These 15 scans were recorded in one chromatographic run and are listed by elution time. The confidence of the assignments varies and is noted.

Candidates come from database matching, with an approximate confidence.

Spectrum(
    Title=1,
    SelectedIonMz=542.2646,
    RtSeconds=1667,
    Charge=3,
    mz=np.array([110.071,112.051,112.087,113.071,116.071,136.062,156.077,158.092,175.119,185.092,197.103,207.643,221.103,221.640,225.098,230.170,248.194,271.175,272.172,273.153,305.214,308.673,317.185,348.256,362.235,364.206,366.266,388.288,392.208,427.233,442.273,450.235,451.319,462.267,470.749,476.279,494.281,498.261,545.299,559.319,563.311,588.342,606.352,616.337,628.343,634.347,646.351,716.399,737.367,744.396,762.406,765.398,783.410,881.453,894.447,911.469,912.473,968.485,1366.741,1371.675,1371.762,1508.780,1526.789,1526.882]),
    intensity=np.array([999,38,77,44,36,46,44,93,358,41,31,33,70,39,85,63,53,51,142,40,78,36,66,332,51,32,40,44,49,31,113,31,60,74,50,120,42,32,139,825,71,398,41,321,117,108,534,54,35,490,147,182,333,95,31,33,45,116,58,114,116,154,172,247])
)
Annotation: 110.071 (imm. H), 112.087 (imm. R-NH3), 158.092 (y1-NH3), 175.119 (y1), 185.092 (SP internal), 197.103 (HS-CO internal), 225.098 (HS internal), 271.175 (y2-NH3), 305.214 (tag ion), 362.235 (b1), 392.208 (y7 2+), 462.267 (y4), 476.279 (b2), 545.299 (b3-H3PO4), 559.319 (y5), 616.337 (b4-H3PO4), 628.343 (y6-H2O), 646.351 (y6), 744.396 (b5-H3PO4), 765.398 (y7-H2O), 783.410 (y7), 881.453 (b6-H3PO4), 894.447 (y8-NH3), 911.469 (y8), 968.485 (b7-H3PO4)
Proposed peptides:
#1 (+304.21)-GNS(+79.97)AQHSPSSLR, 99%

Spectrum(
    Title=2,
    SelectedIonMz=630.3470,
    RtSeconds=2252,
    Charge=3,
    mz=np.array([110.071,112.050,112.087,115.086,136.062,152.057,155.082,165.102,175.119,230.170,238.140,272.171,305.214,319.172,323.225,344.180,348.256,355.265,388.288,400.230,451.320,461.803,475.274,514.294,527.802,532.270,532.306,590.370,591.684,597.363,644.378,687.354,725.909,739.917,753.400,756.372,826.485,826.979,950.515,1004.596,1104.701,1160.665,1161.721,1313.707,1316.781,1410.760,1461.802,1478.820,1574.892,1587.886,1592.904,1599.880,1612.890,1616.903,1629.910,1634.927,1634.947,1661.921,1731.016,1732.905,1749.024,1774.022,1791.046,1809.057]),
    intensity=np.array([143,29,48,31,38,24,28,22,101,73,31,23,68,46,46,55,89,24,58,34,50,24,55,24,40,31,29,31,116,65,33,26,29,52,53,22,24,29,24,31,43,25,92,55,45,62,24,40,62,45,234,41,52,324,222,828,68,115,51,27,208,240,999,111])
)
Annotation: 112.087 (imm. R-NH3), 175.119 (y1), 238.140 (y4 2+), 305.214 (tag ion), 319.172 (y3), 344.180 (y6 2+), 461.803 (b3 2+), 475.274 (y4), 687.354 (y6), 756.372 (y7-H3PO4), 1104.701 (b5-H3PO4), 1316.781 (b7-H3PO4)
Proposed peptides:
#1 (+304.21)-K(+304.21)ANLS(+79.97)PDRGSR, 90%

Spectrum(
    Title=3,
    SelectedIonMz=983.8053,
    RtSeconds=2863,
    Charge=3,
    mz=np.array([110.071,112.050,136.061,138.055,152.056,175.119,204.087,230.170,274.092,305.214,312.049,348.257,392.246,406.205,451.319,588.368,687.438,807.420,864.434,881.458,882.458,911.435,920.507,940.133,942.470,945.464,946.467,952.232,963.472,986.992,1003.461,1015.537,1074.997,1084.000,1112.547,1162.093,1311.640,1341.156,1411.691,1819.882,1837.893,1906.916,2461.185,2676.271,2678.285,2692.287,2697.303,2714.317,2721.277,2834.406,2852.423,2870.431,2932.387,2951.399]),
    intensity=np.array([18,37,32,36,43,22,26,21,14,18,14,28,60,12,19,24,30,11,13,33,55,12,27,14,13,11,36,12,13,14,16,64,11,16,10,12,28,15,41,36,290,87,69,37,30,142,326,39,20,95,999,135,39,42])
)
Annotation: 110.071 (imm. H), 175.119 (y1), 305.214 (tag ion), 392.246 (b1), 406.205 (y4), 588.368 (b3), 687.438 (b4), 864.434 (y8-NH3), 881.458 (y8), 1015.537 (b8-H3PO4), 1074.997 (b18-NH3 2+), 1411.691 (y13)
Proposed peptides:
#1 (+304.21)-SPVVSGDS(+79.97)PRGDTAQTEPQHLSGSR, 45%
#2 (+304.21)-SPVVS(+79.97)GDSPRGDTAQTEPQHLSGSR, 40%

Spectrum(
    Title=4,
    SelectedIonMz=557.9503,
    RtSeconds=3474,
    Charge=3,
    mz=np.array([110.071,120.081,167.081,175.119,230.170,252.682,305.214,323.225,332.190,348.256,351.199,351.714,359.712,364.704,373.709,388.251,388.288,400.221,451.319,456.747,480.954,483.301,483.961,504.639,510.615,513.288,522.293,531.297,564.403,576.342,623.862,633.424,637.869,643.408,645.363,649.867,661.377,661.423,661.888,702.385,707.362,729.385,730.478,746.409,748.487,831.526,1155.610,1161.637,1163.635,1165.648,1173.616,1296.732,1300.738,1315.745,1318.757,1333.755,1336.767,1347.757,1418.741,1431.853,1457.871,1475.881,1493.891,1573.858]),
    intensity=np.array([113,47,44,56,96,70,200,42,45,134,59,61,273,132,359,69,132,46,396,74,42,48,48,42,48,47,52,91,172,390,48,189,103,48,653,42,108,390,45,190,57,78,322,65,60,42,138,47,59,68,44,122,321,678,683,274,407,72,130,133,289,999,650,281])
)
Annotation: 305.214 (tag ion), 332.190 (b3 2+), 373.709 (b4-H3PO4 2+), 451.319 (y1), 564.403 (y2), 576.342 (b2), 633.424 (y3-H3PO4), 645.363 (b3-H2O), 730.478 (y4-H3PO4), 746.409 (b4-H3PO4)
Proposed peptides:
#1 (+304.21)-RDST(+79.97)PS(+79.97)LK(+304.21), 70%
#2 (+304.21)-RDS(+79.97)TPS(+79.97)LK(+304.21), 25%

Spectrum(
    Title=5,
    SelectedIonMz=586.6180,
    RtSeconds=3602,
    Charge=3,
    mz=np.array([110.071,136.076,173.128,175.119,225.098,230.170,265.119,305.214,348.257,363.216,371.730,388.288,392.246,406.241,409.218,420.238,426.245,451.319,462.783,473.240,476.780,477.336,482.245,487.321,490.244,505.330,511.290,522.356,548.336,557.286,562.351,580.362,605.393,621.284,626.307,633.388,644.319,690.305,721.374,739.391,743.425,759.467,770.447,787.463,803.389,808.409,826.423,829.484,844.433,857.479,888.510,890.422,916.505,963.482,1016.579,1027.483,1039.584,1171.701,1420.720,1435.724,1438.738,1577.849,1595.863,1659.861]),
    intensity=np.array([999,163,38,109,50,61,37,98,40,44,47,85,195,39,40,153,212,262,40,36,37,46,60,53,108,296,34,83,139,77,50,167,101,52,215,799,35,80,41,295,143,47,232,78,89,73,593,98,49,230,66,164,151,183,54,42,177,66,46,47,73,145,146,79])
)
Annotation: 110.071 (imm. H), 175.119 (y1), 225.098 (HS internal), 305.214 (tag ion), 392.246 (b1), 420.238 (b5-H2O 2+), 426.245 (y4-CH4SO), 476.780 (b6-H2O 2+), 477.336 (a2), 487.321 (b2-H2O), 490.244 (y4), 505.330 (b2), 557.286 (y5-CH4SO), 605.393 (a3), 621.284 (y5), 633.388 (b3), 690.305 (y6-H3PO4), 770.447 (b4), 803.389 (y7-H3PO4), 829.484 (a5), 857.479 (b5), 890.422 (y8-H3PO4), 1027.483 (y9-H3PO4), 1039.584 (b7-H3PO4)
Proposed peptides:
#1 (+304.21)-SIQHSIS(+79.97)MPAM(+15.99)R, 90%
#2 (+304.21)-SIQHS(+79.97)ISMPAM(+15.99)R, 5%

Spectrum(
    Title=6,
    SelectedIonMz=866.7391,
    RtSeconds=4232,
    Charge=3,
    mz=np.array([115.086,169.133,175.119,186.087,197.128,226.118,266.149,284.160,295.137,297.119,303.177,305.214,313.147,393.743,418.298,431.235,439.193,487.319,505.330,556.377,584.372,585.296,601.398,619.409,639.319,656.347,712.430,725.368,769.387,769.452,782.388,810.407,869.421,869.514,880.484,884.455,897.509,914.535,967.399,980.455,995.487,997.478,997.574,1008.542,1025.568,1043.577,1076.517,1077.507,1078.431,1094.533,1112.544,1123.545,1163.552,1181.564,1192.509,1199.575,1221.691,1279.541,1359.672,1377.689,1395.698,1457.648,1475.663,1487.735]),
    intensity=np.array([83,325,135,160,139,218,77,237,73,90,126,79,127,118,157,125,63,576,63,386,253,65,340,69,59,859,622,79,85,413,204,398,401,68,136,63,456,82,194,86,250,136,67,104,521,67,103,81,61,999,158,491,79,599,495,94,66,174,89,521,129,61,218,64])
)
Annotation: 169.133 (PV-CO internal), 175.119 (y1), 186.087 (QG internal), 197.128 (PV internal), 226.118 (PQ internal), 266.149 (PVS-H2O internal), 284.160 (PVS internal), 303.177 (y2), 305.214 (tag ion), 418.298 (b1), 431.235 (y3), 487.319 (b2-H3PO4), 584.372 (b3-H3PO4), 585.296 (b2), 639.319 (y5-NH3), 656.347 (y5), 712.430 (b4-H3PO4), 725.368 (y6-H3PO4), 769.452 (b5-H3PO4), 782.388 (y7-H3PO4), 810.407 (b4), 869.421 (y8-H3PO4), 897.509 (b6-H3PO4), 967.399 (y8), 995.487 (b6), 997.478 (y9-H3PO4), 1025.568 (b7-H3PO4), 1078.431 (y9-NH3), 1094.533 (y10-H3PO4), 1123.545 (b7), 1181.564 (y11-H3PO4), 1192.509 (y10), 1221.691 (b9-H3PO4), 1279.541 (y11), 1377.689 (y13-H3PO4), 1457.648 (y13-H2O), 1475.663 (y13)
Proposed peptides:
#1 (+304.21)-LS(+79.97)PQGQQPVSPQSGS(+79.97)PQQQR, 99%

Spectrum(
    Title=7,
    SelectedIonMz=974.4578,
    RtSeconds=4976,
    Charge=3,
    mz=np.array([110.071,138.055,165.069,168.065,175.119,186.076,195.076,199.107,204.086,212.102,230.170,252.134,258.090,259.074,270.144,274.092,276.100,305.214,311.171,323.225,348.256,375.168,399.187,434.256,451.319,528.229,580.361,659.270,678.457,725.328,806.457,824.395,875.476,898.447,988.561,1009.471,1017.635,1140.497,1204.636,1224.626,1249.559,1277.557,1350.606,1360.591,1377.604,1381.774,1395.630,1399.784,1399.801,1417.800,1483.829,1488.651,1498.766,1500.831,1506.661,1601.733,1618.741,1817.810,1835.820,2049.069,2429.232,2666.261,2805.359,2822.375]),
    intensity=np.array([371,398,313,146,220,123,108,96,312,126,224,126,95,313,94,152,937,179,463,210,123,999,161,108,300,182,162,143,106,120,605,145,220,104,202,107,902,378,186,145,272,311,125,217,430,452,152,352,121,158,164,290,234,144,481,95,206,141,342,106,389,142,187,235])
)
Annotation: 110.071 (imm. H), 305.214 (tag ion), 434.256 (b1), 451.319 (y1), 580.361 (y2), 725.328 (b3), 806.457 (y4), 824.395 (b4), 875.476 (y5-H3PO4), 988.561 (y6-H3PO4), 1009.471 (b16-H3PO4 2+), 1140.497 (b8), 1204.636 (y8-H3PO4), 1249.559 (a9), 1277.557 (b9), 1360.591 (b10-H2O), 1488.651 (b11-H2O), 1506.661 (b11), 1601.733 (b12-H2O), 1817.810 (b14-H2O), 1835.820 (b14)
Proposed peptides:
#1 (+304.21)-EMC(+57.02)VSGGDHTQLTDLS(+79.97)PEEK(+304.21), 99%

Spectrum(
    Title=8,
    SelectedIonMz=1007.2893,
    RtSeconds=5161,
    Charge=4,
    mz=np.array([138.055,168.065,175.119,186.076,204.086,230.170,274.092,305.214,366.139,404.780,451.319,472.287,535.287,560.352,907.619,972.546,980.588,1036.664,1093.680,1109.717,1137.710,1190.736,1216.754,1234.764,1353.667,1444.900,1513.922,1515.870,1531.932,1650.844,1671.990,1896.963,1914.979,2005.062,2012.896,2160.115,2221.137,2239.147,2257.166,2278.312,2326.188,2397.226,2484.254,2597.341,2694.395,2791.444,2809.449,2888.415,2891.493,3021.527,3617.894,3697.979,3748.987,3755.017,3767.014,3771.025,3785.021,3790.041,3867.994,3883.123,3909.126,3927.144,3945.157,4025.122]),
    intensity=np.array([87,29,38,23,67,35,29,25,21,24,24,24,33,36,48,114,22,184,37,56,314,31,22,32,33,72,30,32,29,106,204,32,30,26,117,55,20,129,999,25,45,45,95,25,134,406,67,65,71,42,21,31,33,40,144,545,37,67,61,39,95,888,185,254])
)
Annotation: 175.119 (y1), 305.214 (tag ion), 404.780 (b2 2+), 472.287 (y4), 535.287 (y10-H2O 2+), 560.352 (b5-H2O 2+), 907.619 (b3), 972.546 (y9), 1036.664 (b4), 1109.717 (a5), 1137.710 (b5), 1216.754 (b6-H2O), 1234.764 (b6), 1444.900 (b8), 1513.922 (b9-H2O), 1531.932 (b9), 1650.844 (y17), 1671.990 (b11-H3PO4), 2160.115 (y21), 2239.147 (y22-H2O), 2257.166 (y22), 2278.312 (b16-H3PO4), 2326.188 (y23-H3PO4), 2397.226 (y24-H3PO4), 2484.254 (y25-H3PO4), 2597.341 (y26-H3PO4), 2694.395 (y27-H3PO4), 2791.444 (y28-H3PO4), 3021.527 (y30-H3PO4)
Proposed peptides:
#1 (+304.21)-AK(+304.21)VETPPLSAS(+79.97)PPQQRPPGPGTGDSAQTLPSLR, 90%

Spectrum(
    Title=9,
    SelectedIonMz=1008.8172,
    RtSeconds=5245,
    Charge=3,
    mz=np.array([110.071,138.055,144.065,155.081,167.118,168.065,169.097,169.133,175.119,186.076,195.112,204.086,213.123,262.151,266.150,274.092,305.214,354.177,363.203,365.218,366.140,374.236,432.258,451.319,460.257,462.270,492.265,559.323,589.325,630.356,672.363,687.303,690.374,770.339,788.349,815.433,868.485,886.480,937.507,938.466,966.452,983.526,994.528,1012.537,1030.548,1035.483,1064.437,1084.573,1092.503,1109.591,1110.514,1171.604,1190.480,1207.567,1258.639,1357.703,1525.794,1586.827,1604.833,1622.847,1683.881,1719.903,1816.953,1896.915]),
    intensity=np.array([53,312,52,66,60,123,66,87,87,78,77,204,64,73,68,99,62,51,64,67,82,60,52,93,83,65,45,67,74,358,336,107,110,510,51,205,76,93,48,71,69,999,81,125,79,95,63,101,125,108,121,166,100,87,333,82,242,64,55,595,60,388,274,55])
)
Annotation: 155.081 (GP internal), 167.118 (PP-CO internal), 169.097 (PA internal), 175.119 (y1), 195.112 (PP internal), 262.151 (y2), 266.150 (PPA internal), 305.214 (tag ion), 354.177 (PAGQ internal), 363.203 (PPPA internal), 365.218 (PPAV internal), 432.258 (y4), 460.257 (PPPPA internal), 462.270 (PPPAV internal), 492.265 (y10 2+), 559.323 (PPPPAV internal), 589.325 (b4-H3PO4), 630.356 (y6), 687.303 (b4), 770.339 (b5-H3PO4), 815.433 (y8), 886.480 (y9), 966.452 (b7-H3PO4), 983.526 (y10), 1030.548 (y22 2+), 1064.437 (b7), 1084.573 (y11), 1110.514 (b9-H3PO4), 1171.604 (y12), 1190.480 (b9-H2O), 1207.567 (b10-H3PO4), 1258.639 (y13), 1357.703 (y14), 1525.794 (y16), 1604.833 (y17-H2O), 1622.847 (y17), 1719.903 (y18), 1816.953 (y19)
Proposed peptides:
#1 (+304.21)-S(+79.97)SGAT(+79.97)PVSGPPPPAVSSTPAGQPTAVSR, 70%
#2 (+304.21)-S(+79.97)SGATPVS(+79.97)GPPPPAVSSTPAGQPTAVSR, 15%
#3 (+304.21)-SS(+79.97)GAT(+79.97)PVSGPPPPAVSSTPAGQPTAVSR, 10%

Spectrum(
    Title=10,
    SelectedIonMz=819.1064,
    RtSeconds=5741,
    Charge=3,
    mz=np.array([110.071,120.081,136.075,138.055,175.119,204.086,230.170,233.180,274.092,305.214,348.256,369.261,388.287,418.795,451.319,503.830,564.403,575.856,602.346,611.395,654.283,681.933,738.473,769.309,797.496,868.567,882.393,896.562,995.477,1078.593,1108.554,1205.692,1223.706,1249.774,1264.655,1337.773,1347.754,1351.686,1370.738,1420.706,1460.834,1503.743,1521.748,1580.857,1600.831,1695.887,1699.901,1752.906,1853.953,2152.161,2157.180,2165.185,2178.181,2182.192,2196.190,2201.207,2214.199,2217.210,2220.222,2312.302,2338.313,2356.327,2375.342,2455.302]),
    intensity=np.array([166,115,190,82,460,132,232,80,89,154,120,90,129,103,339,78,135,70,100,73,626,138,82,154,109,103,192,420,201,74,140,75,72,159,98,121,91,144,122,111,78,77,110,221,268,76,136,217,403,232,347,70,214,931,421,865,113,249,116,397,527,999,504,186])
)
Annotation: 136.075 (imm. Y), 175.119 (y1), 305.214 (tag ion), 369.261 (b1 2+), 418.795 (b2 2+), 503.830 (b4-H3PO4 2+), 575.856 (b6-H3PO4 2+), 654.283 (y5), 681.933 (b8-H3PO4 2+), 738.473 (b9-H3PO4 2+), 769.309 (y6), 882.393 (y7), 995.477 (y8), 1108.554 (y9), 1249.774 (b7-H3PO4), 1264.655 (y11), 1347.754 (b7), 1351.686 (y12), 1420.706 (y13-H3PO4), 1460.834 (b8), 1521.748 (y14-H3PO4), 2455.302 (precursor)
Proposed peptides:
#1 (+304.21)-K(+304.21)VTS(+79.97)SGVLLLDNYSDR, 90%
#2 (+304.21)-K(+304.21)VT(+79.97)SSGVLLLDNYSDR, 5%

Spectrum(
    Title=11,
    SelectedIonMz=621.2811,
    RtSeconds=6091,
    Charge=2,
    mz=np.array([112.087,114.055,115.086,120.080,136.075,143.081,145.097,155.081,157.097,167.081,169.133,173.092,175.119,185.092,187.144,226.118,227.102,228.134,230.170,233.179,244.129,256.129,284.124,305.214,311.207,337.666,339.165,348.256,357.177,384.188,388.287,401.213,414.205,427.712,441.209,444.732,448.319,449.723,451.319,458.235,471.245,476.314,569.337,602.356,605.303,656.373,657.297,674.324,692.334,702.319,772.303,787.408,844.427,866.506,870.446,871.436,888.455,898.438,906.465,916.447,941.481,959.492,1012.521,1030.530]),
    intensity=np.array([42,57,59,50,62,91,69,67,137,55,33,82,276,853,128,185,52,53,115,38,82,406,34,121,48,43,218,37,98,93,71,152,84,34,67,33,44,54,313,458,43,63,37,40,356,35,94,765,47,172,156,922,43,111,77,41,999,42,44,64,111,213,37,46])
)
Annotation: 112.087 (imm. R-NH3), 114.055 (b1), 115.086 (AA-CO internal), 120.080 (imm. F), 143.081 (AA internal), 145.097 (AT-CO internal), 155.081 (GP internal), 157.097 (a2), 167.081 (b2-H2O), 173.092 (AT internal), 175.119 (y1), 185.092 (b2), 226.118 (AAT-H2O internal), 227.102 (PE internal), 228.134 (a3), 244.129 (AAT internal), 256.129 (b3), 284.124 (GPE internal), 337.666 (y6-H3PO4 2+), 339.165 (b4-H2O), 357.177 (b4), 384.188 (y3-NH3), 401.213 (y3), 441.209 (y4-NH3), 444.732 (y8-H3PO4 2+), 458.235 (y4), 605.303 (y5), 674.324 (y6-H3PO4), 772.303 (y6), 787.408 (y7-H3PO4), 888.455 (y8-H3PO4), 959.492 (y9-H3PO4), 1030.530 (y10-H3PO4)
Proposed peptides:
#1 (+42.01)-AAATLS(+79.97)FGPER, 99%

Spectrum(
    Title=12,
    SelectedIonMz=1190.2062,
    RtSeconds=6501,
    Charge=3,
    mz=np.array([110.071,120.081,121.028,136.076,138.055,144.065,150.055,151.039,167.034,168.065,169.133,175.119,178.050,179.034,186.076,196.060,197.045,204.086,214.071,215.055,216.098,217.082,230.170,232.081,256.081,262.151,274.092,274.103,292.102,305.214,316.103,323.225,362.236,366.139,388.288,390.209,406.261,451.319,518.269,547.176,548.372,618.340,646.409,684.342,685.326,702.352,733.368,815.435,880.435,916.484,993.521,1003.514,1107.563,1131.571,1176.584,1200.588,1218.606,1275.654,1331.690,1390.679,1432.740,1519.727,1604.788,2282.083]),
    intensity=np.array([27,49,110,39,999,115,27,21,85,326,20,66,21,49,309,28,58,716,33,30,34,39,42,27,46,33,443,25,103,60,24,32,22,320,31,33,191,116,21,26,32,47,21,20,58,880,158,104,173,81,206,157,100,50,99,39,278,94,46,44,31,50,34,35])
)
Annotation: 120.081 (imm. F), 175.119 (y1), 216.098 (SQ internal), 217.082 (DT internal), 262.151 (y2), 274.103 (DTG internal), 305.214 (tag ion), 390.209 (y3), 406.261 (b1), 518.269 (y4), 618.340 (b3), 684.342 (y6-H2O), 685.326 (y6-NH3), 702.352 (y6), 733.368 (b4), 815.435 (y7), 880.435 (b5), 916.484 (y8), 993.521 (b6), 1003.514 (y9), 1107.563 (b7), 1131.571 (y10), 1176.584 (b8-H3PO4), 1200.588 (y11-H2O), 1218.606 (y11), 1275.654 (b9-H3PO4), 1331.690 (y12), 1390.679 (b10-H3PO4), 1432.740 (y13), 1519.727 (b11-H3PO4), 1604.788 (y15)
Proposed peptides:
#1 (+304.21)-TPDDFLNS(+79.97)VDEMDTGDTISQSTLPSQQSR, 99%

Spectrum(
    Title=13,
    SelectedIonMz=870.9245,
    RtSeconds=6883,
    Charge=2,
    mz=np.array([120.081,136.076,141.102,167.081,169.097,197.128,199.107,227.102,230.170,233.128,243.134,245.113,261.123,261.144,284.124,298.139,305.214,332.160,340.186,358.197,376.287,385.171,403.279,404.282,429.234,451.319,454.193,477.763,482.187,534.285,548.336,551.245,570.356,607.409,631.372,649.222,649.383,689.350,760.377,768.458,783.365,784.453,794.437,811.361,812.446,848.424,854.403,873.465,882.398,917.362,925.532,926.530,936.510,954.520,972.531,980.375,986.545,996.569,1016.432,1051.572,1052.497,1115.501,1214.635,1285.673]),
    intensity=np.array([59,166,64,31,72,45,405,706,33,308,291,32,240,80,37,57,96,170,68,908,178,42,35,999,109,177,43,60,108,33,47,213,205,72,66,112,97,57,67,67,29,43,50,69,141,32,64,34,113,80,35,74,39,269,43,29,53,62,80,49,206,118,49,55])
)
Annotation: 136.076 (imm. Y), 141.102 (AP-CO internal), 169.097 (AP internal), 199.107 (PT internal), 227.102 (EP internal), 233.128 (PY-CO internal), 243.134 (y2-H2O), 261.123 (PY internal), 261.144 (y2), 284.124 (GEP internal), 298.139 (APE internal), 305.214 (tag ion), 332.160 (PYA internal), 340.186 (y3-H2O), 358.197 (y3), 376.287 (a1), 385.171 (PTGE internal), 404.282 (b1), 429.234 (y4), 570.356 (b3-H3PO4), 649.222 (PS(+79.97)PTGE internal), 689.350 (y6), 768.458 (b5-H3PO4), 848.424 (b5-H2O), 954.520 (b7-H3PO4), 1051.572 (b8-H3PO4), 1052.497 (b7), 1214.635 (b9-H3PO4), 1285.673 (b10-H3PO4)
Proposed peptides:
#1 (+304.21)-VPS(+79.97)PTGEPYAPEL, 98%

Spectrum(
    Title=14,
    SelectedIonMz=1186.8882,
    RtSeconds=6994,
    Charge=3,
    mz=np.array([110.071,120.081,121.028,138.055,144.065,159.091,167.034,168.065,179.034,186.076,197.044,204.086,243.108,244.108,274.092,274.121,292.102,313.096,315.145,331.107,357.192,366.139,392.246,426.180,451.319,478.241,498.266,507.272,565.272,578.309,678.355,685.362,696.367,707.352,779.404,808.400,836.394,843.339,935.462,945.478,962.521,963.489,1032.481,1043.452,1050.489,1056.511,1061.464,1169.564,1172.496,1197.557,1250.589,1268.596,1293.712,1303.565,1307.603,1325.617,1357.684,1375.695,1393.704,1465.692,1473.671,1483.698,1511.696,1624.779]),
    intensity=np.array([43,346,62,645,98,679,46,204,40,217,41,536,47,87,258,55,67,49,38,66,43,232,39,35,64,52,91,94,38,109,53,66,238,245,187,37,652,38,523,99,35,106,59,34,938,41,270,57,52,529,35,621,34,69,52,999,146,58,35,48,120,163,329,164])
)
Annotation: 110.071 (imm. H), 120.081 (imm. F), 159.091 (imm. W), 243.108 (NQ internal), 244.108 (GW internal), 274.121 (LC(+57.02) internal), 315.145 (AGW internal), 357.192 (GWL internal), 392.246 (b1), 478.241 (PTHAA internal), 498.266 (y5), 507.272 (b2), 565.272 (PTHAAS internal), 578.309 (b3), 678.355 (y7-H2O), 696.367 (y7), 707.352 (b4), 779.404 (y8-H3PO4), 808.400 (a5), 836.394 (b5), 935.462 (b6), 963.489 (y10-H3PO4), 1032.481 (b7-H2O), 1043.452 (y10-H2O), 1050.489 (b7), 1061.464 (y10), 1169.564 (a8), 1172.496 (y11-NH3), 1197.557 (b8), 1250.589 (b9-H2O), 1268.596 (b9), 1303.565 (y12), 1307.603 (b10-H2O), 1325.617 (b10), 1375.695 (y14-H3PO4), 1473.671 (y14), 1483.698 (a11), 1511.696 (b11), 1624.779 (b12)
Proposed peptides:
#1 (+304.21)-SDAEEVDFAGWLC(+57.02)STIGLNQPST(+79.97)PTHAASI, 95%

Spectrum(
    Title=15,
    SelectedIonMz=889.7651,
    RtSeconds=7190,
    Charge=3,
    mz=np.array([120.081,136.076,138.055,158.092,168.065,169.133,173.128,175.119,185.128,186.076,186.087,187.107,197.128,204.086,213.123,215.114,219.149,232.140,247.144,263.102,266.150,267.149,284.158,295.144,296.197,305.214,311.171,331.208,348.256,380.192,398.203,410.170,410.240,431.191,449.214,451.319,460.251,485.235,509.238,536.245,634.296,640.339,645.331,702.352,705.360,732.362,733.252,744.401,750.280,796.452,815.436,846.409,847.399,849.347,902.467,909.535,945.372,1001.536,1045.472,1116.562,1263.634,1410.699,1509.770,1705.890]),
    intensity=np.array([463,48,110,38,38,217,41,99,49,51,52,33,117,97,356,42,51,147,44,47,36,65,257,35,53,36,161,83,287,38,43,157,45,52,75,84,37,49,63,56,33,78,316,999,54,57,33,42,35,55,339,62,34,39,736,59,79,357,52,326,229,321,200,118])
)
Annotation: 120.081 (imm. F), 158.092 (y1-NH3), 169.133 (PV-CO internal), 175.119 (y1), 185.128 (a2), 186.087 (AN internal), 187.107 (VS internal), 197.128 (PV internal), 213.123 (b2), 215.114 (y2-NH3), 219.149 (VF-CO internal), 232.140 (y2), 247.144 (VF internal), 263.102 (FD internal), 266.150 (b3-H2O), 267.149 (FF-CO internal), 284.158 (b3), 295.144 (FF internal), 296.197 (PVV internal), 311.171 (PVN internal), 331.208 (y3), 380.192 (b4-H2O), 398.203 (b4), 410.170 (FFD internal), 410.240 (VNPV internal), 460.251 (y4), 485.235 (b5), 509.238 (VFFD internal), 645.331 (y6), 702.352 (y7), 705.360 (PVVFFD internal), 815.436 (y8), 902.467 (y9), 945.372 (b9-NH3), 1001.536 (y10), 1116.562 (y11), 1263.634 (y12), 1410.699 (y13), 1509.770 (y14), 1705.890 (y16)
Proposed peptides:
#1 (+42.01)-AVANSS(+79.97)PVNPVVFFDVSIGGQEVGR, 98%

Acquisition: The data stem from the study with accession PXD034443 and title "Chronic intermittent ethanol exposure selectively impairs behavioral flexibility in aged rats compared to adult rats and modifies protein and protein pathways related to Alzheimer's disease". Species sampled: Rattus norvegicus. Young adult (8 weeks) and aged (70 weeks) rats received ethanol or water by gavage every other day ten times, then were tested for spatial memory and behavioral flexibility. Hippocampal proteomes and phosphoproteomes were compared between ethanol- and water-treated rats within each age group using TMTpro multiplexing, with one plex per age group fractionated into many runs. Sample details: material: hippocampus; time: aged (70 weeks old at start); extract: phosphopeptide enrichment; tmt mix: ethanol gavage and water gavage rats; fraction: 4. Proteins were subjected to digestion with trypsin. The peptides were measured on Q Exactive HF.